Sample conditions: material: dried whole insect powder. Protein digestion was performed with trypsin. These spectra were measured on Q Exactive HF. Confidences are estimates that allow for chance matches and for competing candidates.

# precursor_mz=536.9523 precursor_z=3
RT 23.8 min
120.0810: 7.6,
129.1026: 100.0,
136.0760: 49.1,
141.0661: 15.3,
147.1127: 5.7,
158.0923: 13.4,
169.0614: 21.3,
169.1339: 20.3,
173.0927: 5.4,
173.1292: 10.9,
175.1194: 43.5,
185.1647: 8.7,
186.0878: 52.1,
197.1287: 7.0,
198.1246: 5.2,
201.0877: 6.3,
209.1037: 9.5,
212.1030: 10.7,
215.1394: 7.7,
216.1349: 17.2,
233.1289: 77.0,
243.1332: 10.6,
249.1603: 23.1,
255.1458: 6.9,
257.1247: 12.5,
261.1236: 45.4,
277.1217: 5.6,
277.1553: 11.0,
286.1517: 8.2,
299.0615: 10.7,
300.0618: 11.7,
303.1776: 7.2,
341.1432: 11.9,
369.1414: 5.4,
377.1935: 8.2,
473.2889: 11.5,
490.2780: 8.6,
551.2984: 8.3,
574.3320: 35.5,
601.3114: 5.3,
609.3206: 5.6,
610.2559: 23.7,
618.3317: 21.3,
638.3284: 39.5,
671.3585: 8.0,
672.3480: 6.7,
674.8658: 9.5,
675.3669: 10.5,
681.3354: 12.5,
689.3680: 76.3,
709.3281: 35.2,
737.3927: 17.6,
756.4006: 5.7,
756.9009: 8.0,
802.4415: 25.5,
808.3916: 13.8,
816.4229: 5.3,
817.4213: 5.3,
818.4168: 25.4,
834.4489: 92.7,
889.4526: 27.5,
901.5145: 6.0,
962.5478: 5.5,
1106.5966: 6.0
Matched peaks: 120.0810: Imm-F, 136.0760: Imm-Y, 158.0923: y1-NH3, 175.1194: y1, 233.1289: a2, 261.1236: b2, 286.1517: y2-NH3, 303.1776: y2, 551.2984: y4, 609.3206: y11-H2O^2, 618.3317: y11^2, 638.3284: y5, 674.8658: y12^2, 675.3669: y12^2 iso1, 737.3927: y6, 756.4006: y13^2, 756.9009: y13^2 iso1, 817.4213: y7-NH3, 834.4489: y7, 962.5478: y8, 1106.5966: y10
Putative peptide: PYLEGSKPVSTFQR (firm)
Mods: none
Elemental formula: C73H113N19O22
Mass error: +2.7 ppm
Explained intensity: 39%
From protein: Vitellogenin A (VgA, A0A1L5LBJ0)
Position in protein: 147-160
Measured neutral mass: 1607.835 Da